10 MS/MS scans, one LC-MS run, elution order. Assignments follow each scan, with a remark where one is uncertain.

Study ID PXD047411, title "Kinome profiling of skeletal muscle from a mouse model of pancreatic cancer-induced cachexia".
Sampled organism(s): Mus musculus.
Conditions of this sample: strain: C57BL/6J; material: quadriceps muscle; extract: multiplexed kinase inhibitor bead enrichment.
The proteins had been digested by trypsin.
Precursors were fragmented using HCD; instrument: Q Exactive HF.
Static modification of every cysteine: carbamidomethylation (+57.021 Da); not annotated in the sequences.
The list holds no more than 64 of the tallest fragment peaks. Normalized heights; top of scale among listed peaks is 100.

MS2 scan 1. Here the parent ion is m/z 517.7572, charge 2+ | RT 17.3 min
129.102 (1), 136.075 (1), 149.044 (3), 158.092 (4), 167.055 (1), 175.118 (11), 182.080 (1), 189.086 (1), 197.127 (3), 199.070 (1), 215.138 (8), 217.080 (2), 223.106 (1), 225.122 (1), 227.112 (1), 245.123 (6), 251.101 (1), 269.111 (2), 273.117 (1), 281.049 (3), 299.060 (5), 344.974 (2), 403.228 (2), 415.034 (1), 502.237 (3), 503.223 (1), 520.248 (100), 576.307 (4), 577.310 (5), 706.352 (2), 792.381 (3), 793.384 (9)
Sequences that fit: {"ELSESNTVR": "fairly confident"}
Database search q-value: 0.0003
Peak annotations:
129.102 1 ?
136.075 1 ?
149.044 3 ?
158.092 4 y1-NH3
167.055 1 ?
175.118 11 y1
182.080 1 ?
189.086 1 ?
197.127 3 ?
199.070 1 ?
215.138 8 a2
217.080 2 ?
223.106 1 ?
225.122 1 b2-H2O
227.112 1 ?
245.123 6 ?
251.101 1 ?
269.111 2 ?
273.117 1 ?
281.049 3 ?
299.060 5 ?
344.974 2 ?
403.228 2 ?
415.034 1 ?
502.237 3 ?
503.223 1 ?
520.248 100 ?
576.307 4 y5
577.310 5 ?
706.352 2 ?
792.381 3 y7
793.384 9 ?

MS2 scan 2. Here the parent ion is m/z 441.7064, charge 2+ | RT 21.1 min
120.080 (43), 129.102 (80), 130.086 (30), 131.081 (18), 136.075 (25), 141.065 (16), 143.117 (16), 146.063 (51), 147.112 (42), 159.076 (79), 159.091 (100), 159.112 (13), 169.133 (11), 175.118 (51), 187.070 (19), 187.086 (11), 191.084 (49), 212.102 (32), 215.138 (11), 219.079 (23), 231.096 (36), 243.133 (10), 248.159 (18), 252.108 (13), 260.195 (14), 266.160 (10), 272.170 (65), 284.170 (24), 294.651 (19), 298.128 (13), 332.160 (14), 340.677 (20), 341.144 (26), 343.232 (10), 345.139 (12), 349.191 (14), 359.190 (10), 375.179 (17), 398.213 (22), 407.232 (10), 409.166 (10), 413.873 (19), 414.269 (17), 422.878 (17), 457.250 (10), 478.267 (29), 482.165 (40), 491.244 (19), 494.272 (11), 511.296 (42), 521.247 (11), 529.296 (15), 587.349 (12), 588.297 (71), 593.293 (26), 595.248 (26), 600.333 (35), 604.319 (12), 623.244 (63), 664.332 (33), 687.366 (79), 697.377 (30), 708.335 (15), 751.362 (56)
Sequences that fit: {"MSADAM(+15.99)LK": "confident"}
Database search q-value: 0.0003
Peak annotations:
120.080 43 ?
129.102 80 y1-H2O
130.086 30 y1-NH3
131.081 18 ?
136.075 25 ?
141.065 16 ?
143.117 16 ?
146.063 51 ?
147.112 42 y1
159.076 79 ?
159.091 100 ?
159.112 13 ?
169.133 11 ?
175.118 51 ?
187.070 19 ?
187.086 11 ?
191.084 49 a2
212.102 32 ?
215.138 11 ?
219.079 23 b2
231.096 36 ?
243.133 10 ?
248.159 18 ?
252.108 13 ?
260.195 14 y2
266.160 10 ?
272.170 65 ?
284.170 24 ?
294.651 19 ?
298.128 13 ?
332.160 14 ?
340.677 20 ?
341.144 26 ?
343.232 10 y3-CH4SO
345.139 12 ?
349.191 14 ?
359.190 10 ?
375.179 17 ?
398.213 22 ?
407.232 10 y3
409.166 10 ?
413.873 19 ?
414.269 17 y4-CH4SO
422.878 17 ?
457.250 10 ?
478.267 29 y4
482.165 40 ?
491.244 19 ?
494.272 11 ?
511.296 42 ?
521.247 11 ?
529.296 15 y5-CH4SO
587.349 12 ?
588.297 71 ?
593.293 26 y5
595.248 26 ?
600.333 35 y6-CH4SO
604.319 12 ?
623.244 63 ?
664.332 33 y6
687.366 79 y7-CH4SO
697.377 30 ?
708.335 15 ?
751.362 56 y7

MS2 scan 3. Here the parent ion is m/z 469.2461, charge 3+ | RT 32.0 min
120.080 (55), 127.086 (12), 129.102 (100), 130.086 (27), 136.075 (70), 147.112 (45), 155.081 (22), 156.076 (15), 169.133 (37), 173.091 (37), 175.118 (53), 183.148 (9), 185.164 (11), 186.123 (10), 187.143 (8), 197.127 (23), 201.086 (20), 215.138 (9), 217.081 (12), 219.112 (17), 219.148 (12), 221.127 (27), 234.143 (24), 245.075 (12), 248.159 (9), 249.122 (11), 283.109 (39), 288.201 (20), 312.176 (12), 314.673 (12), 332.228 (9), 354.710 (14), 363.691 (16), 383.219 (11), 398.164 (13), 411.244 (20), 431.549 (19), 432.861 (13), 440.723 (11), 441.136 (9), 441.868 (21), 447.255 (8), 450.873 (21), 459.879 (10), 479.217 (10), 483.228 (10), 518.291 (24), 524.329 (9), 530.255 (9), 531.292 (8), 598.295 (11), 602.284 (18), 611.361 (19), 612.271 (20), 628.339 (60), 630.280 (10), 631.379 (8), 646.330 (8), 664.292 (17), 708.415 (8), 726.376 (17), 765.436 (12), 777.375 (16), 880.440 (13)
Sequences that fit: {"LPVDTPHFNHTK": "fairly confident"}
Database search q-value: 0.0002
Peak annotations:
120.080 55 imm(F)
127.086 12 ?
129.102 100 y1-H2O
130.086 27 y1-NH3
136.075 70 ?
147.112 45 y1
155.081 22 ?
156.076 15 ?
169.133 37 ?
173.091 37 ?
175.118 53 ?
183.148 9 a2
185.164 11 ?
186.123 10 ?
187.143 8 ?
197.127 23 ?
201.086 20 ?
215.138 9 ?
217.081 12 ?
219.112 17 ?
219.148 12 ?
221.127 27 ?
234.143 24 ?
245.075 12 ?
248.159 9 y2
249.122 11 ?
283.109 39 ?
288.201 20 ?
312.176 12 ?
314.673 12 ?
332.228 9 ?
354.710 14 ?
363.691 16 ?
383.219 11 ?
398.164 13 ?
411.244 20 ?
431.549 19 y11+++
432.861 13 ?
440.723 11 y7++
441.136 9 ?
441.868 21 ?
447.255 8 ?
450.873 21 ?
459.879 10 ?
479.217 10 ?
483.228 10 ?
518.291 24 ?
524.329 9 ?
530.255 9 ?
531.292 8 ?
598.295 11 y10++
602.284 18 ?
611.361 19 ?
612.271 20 ?
628.339 60 ?
630.280 10 ?
631.379 8 ?
646.330 8 y5
664.292 17 ?
708.415 8 ?
726.376 17 ?
765.436 12 ?
777.375 16 ?
880.440 13 y7
Further peaks fit a co-eluting peptide: ASDKFDIIADGKK (3+, m/z 469.92): y3 332.23, y4 447.26, y5 518.29, y6 631.38, b6 664.29, b7 777.38

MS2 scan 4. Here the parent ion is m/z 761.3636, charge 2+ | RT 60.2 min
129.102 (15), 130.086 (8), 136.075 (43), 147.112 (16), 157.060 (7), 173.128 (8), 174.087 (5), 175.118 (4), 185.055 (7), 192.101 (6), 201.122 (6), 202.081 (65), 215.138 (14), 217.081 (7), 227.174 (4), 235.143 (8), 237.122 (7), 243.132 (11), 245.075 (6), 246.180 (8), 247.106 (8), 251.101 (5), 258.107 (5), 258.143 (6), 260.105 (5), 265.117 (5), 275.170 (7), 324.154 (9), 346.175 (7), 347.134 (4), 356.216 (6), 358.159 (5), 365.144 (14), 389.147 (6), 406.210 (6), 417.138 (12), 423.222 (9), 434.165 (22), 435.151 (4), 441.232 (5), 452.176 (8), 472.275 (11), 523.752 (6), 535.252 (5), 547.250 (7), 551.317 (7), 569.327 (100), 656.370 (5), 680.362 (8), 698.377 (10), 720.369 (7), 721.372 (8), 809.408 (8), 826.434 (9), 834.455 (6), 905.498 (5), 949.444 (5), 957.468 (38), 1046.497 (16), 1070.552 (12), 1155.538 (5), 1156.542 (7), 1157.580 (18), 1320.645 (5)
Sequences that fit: {"SNYSIMQEPPEVK": "confident"}
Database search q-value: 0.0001
Peak annotations:
129.102 15 y1-H2O
130.086 8 y1-NH3
136.075 43 imm(Y)
147.112 16 y1
157.060 7 ?
173.128 8 internal SI-CO
174.087 5 a2
175.118 4 ?
185.055 7 b2-NH3
192.101 6 ?
201.122 6 internal SI
202.081 65 b2
215.138 14 ?
217.081 7 ?
227.174 4 ?
235.143 8 ?
237.122 7 ?
243.132 11 ?
245.075 6 ?
246.180 8 y2
247.106 8 ?
251.101 5 internal YS
258.107 5 internal QE
258.143 6 ?
260.105 5 internal MQ
265.117 5 ?
275.170 7 ?
324.154 9 internal EPP
346.175 7 ?
347.134 4 b3-H2O
356.216 6 ?
358.159 5 ?
365.144 14 b3
389.147 6 internal MQE
406.210 6 ?
417.138 12 ?
423.222 9 internal PPEV
434.165 22 b4-H2O
435.151 4 b4-NH3
441.232 5 ?
452.176 8 b4
472.275 11 y4
523.752 6 ?
535.252 5 ?
547.250 7 b5-H2O
551.317 7 y5-H2O
569.327 100 y5
656.370 5 ?
680.362 8 y6-H2O
698.377 10 ?
720.369 7 ?
721.372 8 ?
809.408 8 y7-NH3
826.434 9 y7
834.455 6 ?
905.498 5 ?
949.444 5 ?
957.468 38 y8
1046.497 16 ?
1070.552 12 y9
1155.538 5 ?
1156.542 7 ?
1157.580 18 y10
1320.645 5 y11

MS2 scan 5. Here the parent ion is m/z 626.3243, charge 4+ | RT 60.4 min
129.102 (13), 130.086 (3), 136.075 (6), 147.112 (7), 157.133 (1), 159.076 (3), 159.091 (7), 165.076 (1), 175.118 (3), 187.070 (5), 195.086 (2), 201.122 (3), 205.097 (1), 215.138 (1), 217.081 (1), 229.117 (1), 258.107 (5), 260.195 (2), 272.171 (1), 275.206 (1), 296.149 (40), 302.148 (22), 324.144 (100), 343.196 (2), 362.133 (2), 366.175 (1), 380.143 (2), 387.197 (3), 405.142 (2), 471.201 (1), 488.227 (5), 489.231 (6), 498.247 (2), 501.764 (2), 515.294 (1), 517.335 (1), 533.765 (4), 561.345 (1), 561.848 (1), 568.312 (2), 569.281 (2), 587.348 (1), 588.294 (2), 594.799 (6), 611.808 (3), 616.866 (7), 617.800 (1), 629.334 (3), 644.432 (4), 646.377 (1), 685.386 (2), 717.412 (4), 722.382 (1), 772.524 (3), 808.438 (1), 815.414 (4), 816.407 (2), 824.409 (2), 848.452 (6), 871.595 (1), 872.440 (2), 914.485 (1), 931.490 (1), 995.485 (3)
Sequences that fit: {"DLHHVDVDKTEVSLVWNKPDR": "fairly confident"}
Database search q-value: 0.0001
Peak annotations:
129.102 13 ?
130.086 3 ?
136.075 6 ?
147.112 7 ?
157.133 1 ?
159.076 3 ?
159.091 7 imm(W)
165.076 1 ?
175.118 3 y1
187.070 5 ?
195.086 2 ?
201.122 3 a2
205.097 1 ?
215.138 1 ?
217.081 1 ?
229.117 1 b2
258.107 5 ?
260.195 2 ?
272.171 1 ?
275.206 1 ?
296.149 40 ?
302.148 22 ?
324.144 100 ?
343.196 2 y8+++
362.133 2 ?
366.175 1 b3
380.143 2 ?
387.197 3 y3
405.142 2 ?
471.201 1 ?
488.227 5 ?
489.231 6 ?
498.247 2 ?
501.764 2 ?
515.294 1 y4
517.335 1 ?
533.765 4 ?
561.345 1 ?
561.848 1 ?
568.312 2 ?
569.281 2 ?
587.348 1 ?
588.294 2 ?
594.799 6 ?
611.808 3 ?
616.866 7 ?
617.800 1 ?
629.334 3 y5
644.432 4 ?
646.377 1 ?
685.386 2 ?
717.412 4 ?
722.382 1 y12++
772.524 3 ?
808.438 1 ?
815.414 4 y6
816.407 2 b7
824.409 2 ?
848.452 6 ?
871.595 1 ?
872.440 2 ?
914.485 1 y7
931.490 1 ?
995.485 3 ?

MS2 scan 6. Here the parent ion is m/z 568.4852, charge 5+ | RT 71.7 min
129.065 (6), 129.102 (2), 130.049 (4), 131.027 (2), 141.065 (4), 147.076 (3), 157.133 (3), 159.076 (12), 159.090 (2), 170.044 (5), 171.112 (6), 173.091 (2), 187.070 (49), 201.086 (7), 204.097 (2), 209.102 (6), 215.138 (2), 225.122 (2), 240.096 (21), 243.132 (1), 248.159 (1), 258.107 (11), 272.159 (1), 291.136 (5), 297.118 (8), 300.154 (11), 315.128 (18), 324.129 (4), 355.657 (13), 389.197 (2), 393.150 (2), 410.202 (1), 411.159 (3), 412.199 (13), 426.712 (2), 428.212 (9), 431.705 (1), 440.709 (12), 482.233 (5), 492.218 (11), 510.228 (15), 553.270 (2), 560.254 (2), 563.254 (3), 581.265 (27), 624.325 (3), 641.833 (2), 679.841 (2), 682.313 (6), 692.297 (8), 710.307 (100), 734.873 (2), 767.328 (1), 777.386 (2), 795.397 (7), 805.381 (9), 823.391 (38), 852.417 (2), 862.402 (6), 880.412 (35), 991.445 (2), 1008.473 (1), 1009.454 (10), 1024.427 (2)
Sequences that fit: {"ALQEAHQQTLDDLQAEEDKVNTLTK": "tentative"}
Peak annotations:
129.065 6 ?
129.102 2 y1-H2O
130.049 4 ?
131.027 2 ?
141.065 4 ?
147.076 3 ?
157.133 3 a2
159.076 12 ?
159.090 2 ?
170.044 5 ?
171.112 6 ?
173.091 2 ?
187.070 49 ?
201.086 7 ?
204.097 2 ?
209.102 6 ?
215.138 2 ?
225.122 2 ?
240.096 21 ?
243.132 1 ?
248.159 1 y2
258.107 11 ?
272.159 1 ?
291.136 5 ?
297.118 8 ?
300.154 11 ?
315.128 18 ?
324.129 4 ?
355.657 13 ?
389.197 2 ?
393.150 2 ?
410.202 1 ?
411.159 3 ?
412.199 13 ?
426.712 2 ?
428.212 9 ?
431.705 1 ?
440.709 12 ?
482.233 5 ?
492.218 11 ?
510.228 15 ?
553.270 2 ?
560.254 2 ?
563.254 3 ?
581.265 27 ?
624.325 3 y11++
641.833 2 ?
679.841 2 y12-NH3++
682.313 6 ?
692.297 8 ?
710.307 100 ?
734.873 2 ?
767.328 1 ?
777.386 2 ?
795.397 7 ?
805.381 9 ?
823.391 38 b15-NH3++
852.417 2 ?
862.402 6 ?
880.412 35 ?
991.445 2 ?
1008.473 1 ?
1009.454 10 b18-H2O++
1024.427 2 ?

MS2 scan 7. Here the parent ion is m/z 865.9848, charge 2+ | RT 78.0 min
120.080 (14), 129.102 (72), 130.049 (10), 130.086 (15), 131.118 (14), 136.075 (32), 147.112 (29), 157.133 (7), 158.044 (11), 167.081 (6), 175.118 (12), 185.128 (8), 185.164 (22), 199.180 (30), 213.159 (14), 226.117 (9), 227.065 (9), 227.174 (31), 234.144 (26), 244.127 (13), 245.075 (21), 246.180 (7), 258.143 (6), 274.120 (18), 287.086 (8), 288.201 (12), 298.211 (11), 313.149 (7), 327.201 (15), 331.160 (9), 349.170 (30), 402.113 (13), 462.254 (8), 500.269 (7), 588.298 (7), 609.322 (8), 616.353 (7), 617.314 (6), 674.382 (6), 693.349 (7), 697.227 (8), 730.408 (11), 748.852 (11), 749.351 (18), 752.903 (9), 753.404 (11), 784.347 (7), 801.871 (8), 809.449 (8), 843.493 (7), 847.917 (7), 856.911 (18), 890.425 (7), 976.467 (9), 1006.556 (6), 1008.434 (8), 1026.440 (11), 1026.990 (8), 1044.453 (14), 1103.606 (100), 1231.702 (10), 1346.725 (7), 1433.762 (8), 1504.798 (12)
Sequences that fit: {"ILASDKPYILAEELR": "confident"}
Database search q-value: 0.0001
Peak annotations:
120.080 14 ?
129.102 72 ?
130.049 10 ?
130.086 15 ?
131.118 14 ?
136.075 32 imm(Y)
147.112 29 ?
157.133 7 ?
158.044 11 ?
167.081 6 ?
175.118 12 y1
185.128 8 ?
185.164 22 ?
199.180 30 a2
213.159 14 ?
226.117 9 ?
227.065 9 ?
227.174 31 b2
234.144 26 ?
244.127 13 ?
245.075 21 ?
246.180 7 ?
258.143 6 ?
274.120 18 ?
287.086 8 ?
288.201 12 y2
298.211 11 b3
313.149 7 internal SDK-H2O
327.201 15 ?
331.160 9 internal SDK
349.170 30 ?
402.113 13 ?
462.254 8 ?
500.269 7 b5
588.298 7 ?
609.322 8 ?
616.353 7 y10++
617.314 6 y5
674.382 6 ?
693.349 7 ?
697.227 8 ?
730.408 11 y6
748.852 11 ?
749.351 18 ?
752.903 9 y13++
753.404 11 y13++ iso1
784.347 7 ?
801.871 8 ?
809.449 8 y14++
843.493 7 y7
847.917 7 ?
856.911 18 ?
890.425 7 ?
976.467 9 ?
1006.556 6 y8
1008.434 8 ?
1026.440 11 ?
1026.990 8 ?
1044.453 14 ?
1103.606 100 y9
1231.702 10 y10
1346.725 7 y11
1433.762 8 y12
1504.798 12 y13

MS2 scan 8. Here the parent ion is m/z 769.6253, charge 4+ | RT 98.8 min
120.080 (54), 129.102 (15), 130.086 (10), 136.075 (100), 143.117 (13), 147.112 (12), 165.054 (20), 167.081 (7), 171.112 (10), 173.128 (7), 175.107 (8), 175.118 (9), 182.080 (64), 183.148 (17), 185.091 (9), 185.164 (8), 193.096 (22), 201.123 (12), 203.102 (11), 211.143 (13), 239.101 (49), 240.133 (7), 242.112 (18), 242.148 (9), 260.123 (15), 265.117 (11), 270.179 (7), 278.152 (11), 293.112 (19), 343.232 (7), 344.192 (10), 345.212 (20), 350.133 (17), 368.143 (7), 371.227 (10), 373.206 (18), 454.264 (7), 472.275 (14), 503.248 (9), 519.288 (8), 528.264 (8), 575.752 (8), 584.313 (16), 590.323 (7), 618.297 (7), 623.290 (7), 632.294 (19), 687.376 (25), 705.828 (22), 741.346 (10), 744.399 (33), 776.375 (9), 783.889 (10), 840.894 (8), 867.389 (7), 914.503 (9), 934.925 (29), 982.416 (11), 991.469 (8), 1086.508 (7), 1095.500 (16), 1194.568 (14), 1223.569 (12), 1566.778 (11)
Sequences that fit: {"VTGLVEGNEYEFHVMAENAAGIGPASGISR": "fairly confident"}
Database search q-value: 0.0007
Peak annotations:
120.080 54 imm(F)
129.102 15 ?
130.086 10 ?
136.075 100 imm(Y)
143.117 13 ?
147.112 12 ?
165.054 20 ?
167.081 7 ?
171.112 10 ?
173.128 7 a2
175.107 8 ?
175.118 9 y1
182.080 64 ?
183.148 17 ?
185.091 9 ?
185.164 8 ?
193.096 22 ?
201.123 12 b2
203.102 11 ?
211.143 13 ?
239.101 49 ?
240.133 7 b3-H2O
242.112 18 ?
242.148 9 internal AGI
260.123 15 ?
265.117 11 ?
270.179 7 internal GLV
278.152 11 ?
293.112 19 ?
343.232 7 a4
344.192 10 y7++
345.212 20 ?
350.133 17 ?
368.143 7 ?
371.227 10 b4
373.206 18 ?
454.264 7 ?
472.275 14 ?
503.248 9 ?
519.288 8 y5
528.264 8 ?
575.752 8 ?
584.313 16 ?
590.323 7 y6
618.297 7 ?
623.290 7 ?
632.294 19 ?
687.376 25 y7
705.828 22 ?
741.346 10 ?
744.399 33 y8
776.375 9 ?
783.889 10 ?
840.894 8 ?
867.389 7 ?
914.503 9 y10
934.925 29 ?
982.416 11 ?
991.469 8 ?
1086.508 7 ?
1095.500 16 ?
1194.568 14 ?
1223.569 12 ?
1566.778 11 ?

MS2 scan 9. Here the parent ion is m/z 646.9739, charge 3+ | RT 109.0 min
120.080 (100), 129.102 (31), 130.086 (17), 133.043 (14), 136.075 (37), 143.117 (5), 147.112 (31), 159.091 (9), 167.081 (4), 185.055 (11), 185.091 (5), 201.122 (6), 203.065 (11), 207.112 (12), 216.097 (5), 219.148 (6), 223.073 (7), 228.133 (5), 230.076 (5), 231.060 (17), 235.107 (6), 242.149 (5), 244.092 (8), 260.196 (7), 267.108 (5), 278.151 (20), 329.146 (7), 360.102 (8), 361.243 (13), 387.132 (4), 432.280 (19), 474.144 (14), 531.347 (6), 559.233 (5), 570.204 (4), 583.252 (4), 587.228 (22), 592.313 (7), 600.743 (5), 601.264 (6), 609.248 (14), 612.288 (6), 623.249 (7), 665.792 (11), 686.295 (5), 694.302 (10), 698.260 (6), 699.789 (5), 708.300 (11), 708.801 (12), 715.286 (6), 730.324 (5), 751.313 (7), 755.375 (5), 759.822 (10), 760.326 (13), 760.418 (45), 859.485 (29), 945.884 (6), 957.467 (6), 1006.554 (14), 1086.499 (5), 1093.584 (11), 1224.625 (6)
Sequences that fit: {"DDENLQMSFVDNVATLK": "confident"}
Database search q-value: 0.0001
Peak annotations:
120.080 100 imm(F)
129.102 31 y1-H2O
130.086 17 y1-NH3
133.043 14 ?
136.075 37 ?
143.117 5 ?
147.112 31 y1
159.091 9 ?
167.081 4 ?
185.055 11 ?
185.091 5 ?
201.122 6 ?
203.065 11 a2
207.112 12 internal SF-CO
216.097 5 internal EN-CO
219.148 6 ?
223.073 7 ?
228.133 5 internal NL
230.076 5 internal DN
231.060 17 b2
235.107 6 internal SF
242.149 5 internal LQ
244.092 8 internal EN
260.196 7 y2
267.108 5 ?
278.151 20 ?
329.146 7 internal VDN
360.102 8 b3
361.243 13 y3
387.132 4 ?
432.280 19 y4
474.144 14 b4
531.347 6 y5
559.233 5 a5
570.204 4 b5-NH3
583.252 4 ?
587.228 22 b5
592.313 7 ?
600.743 5 ?
601.264 6 ?
609.248 14 ?
612.288 6 ?
623.249 7 ?
665.792 11 ?
686.295 5 ?
694.302 10 ?
698.260 6 b6-NH3
699.789 5 ?
708.300 11 ?
708.801 12 ?
715.286 6 b6
730.324 5 ?
751.313 7 ?
755.375 5 ?
759.822 10 ?
760.326 13 ?
760.418 45 y7
859.485 29 y8
945.884 6 ?
957.467 6 ?
1006.554 14 y9
1086.499 5 ?
1093.584 11 y10
1224.625 6 y11

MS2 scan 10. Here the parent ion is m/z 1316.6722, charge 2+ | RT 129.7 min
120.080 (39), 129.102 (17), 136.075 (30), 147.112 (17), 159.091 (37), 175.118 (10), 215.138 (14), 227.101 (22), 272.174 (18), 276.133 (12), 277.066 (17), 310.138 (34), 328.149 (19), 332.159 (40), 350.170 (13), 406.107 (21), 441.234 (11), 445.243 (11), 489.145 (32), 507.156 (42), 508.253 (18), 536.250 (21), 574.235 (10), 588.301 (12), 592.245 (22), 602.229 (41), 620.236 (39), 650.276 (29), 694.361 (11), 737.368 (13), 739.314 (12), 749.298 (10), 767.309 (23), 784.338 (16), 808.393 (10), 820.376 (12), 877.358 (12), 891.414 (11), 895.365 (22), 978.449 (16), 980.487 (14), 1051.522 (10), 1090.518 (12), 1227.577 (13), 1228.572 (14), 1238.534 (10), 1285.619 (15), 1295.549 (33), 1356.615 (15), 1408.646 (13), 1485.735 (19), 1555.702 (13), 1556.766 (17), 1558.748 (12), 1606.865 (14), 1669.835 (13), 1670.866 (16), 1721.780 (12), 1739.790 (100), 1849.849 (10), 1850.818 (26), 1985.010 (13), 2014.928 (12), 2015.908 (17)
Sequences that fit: {"YSVWIGGSILASLSTFQQM(+15.99)WITK": "fairly confident"}
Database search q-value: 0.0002
Peak annotations:
120.080 39 imm(F)
129.102 17 y1-H2O
136.075 30 imm(Y)
147.112 17 y1
159.091 37 imm(W)
175.118 10 ?
215.138 14 ?
227.101 22 ?
272.174 18 ?
276.133 12 ?
277.066 17 ?
310.138 34 ?
328.149 19 ?
332.159 40 b3-H2O
350.170 13 b3
406.107 21 ?
441.234 11 ?
445.243 11 ?
489.145 32 ?
507.156 42 ?
508.253 18 a4
536.250 21 b4
574.235 10 ?
588.301 12 ?
592.245 22 ?
602.229 41 ?
620.236 39 ?
650.276 29 ?
694.361 11 y5
737.368 13 ?
739.314 12 ?
749.298 10 ?
767.309 23 ?
784.338 16 ?
808.393 10 ?
820.376 12 ?
877.358 12 ?
891.414 11 ?
895.365 22 ?
978.449 16 ?
980.487 14 ?
1051.522 10 ?
1090.518 12 ?
1227.577 13 ?
1228.572 14 ?
1238.534 10 ?
1285.619 15 y10
1295.549 33 ?
1356.615 15 ?
1408.646 13 ?
1485.735 19 y12
1555.702 13 ?
1556.766 17 y13
1558.748 12 ?
1606.865 14 ?
1669.835 13 ?
1670.866 16 ?
1721.780 12 ?
1739.790 100 ?
1849.849 10 ?
1850.818 26 ?
1985.010 13 ?
2014.928 12 ?
2015.908 17 ?